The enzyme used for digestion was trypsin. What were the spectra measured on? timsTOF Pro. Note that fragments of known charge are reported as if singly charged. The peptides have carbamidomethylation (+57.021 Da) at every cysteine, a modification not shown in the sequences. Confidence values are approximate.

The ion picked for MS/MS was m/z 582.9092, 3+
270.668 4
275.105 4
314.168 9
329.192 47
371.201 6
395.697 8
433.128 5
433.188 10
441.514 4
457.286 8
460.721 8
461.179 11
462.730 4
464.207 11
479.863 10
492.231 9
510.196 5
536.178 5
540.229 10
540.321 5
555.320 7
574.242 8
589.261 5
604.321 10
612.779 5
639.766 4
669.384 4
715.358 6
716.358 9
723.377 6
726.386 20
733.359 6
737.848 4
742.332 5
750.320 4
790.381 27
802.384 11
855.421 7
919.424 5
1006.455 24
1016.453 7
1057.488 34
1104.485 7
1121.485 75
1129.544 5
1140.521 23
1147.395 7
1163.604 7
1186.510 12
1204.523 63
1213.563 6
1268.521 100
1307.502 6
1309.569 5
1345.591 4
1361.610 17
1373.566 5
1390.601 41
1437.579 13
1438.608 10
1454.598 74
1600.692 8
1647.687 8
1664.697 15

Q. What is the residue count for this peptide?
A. Residue count: 14.

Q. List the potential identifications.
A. EYWM[Oxidation]DSEGEM[Oxidation]KPGR, 99%

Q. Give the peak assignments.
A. b(2)-18 at 275.105, y(3) at 329.192, y(7)^2 at 395.697, y(4) at 457.286, b(3)-18 at 461.179, int(WM[Oxidation]DS) at 536.178, y(5)-64 at 540.321, y(5) at 604.321, y(6)-18 at 715.358, y(7)-64 at 726.386, y(6) at 733.359, y(7) at 790.381, y(8) at 919.424, y(9) at 1006.455, y(10)-64 at 1057.488, y(10) at 1121.485, y(11)-64 at 1204.523, y(11) at 1268.521, y(12)-64 at 1390.601, y(12)-17 at 1437.579, y(12) at 1454.598

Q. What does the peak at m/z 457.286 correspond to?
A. Identity of m/z 457.286: y(4) - the last 4 residues (KPGR), charge 1+.

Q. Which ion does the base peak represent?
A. m/z 1268.521, ion y(11), the last 11 residues (MDSEGEMKPGR), charge 1+.

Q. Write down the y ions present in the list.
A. y3, y4, y5, y6, y7, y8, y9, y10, y11 and y12.

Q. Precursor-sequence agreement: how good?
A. That is an error of +1.9 ppm, since the calculated m/z is 582.9081.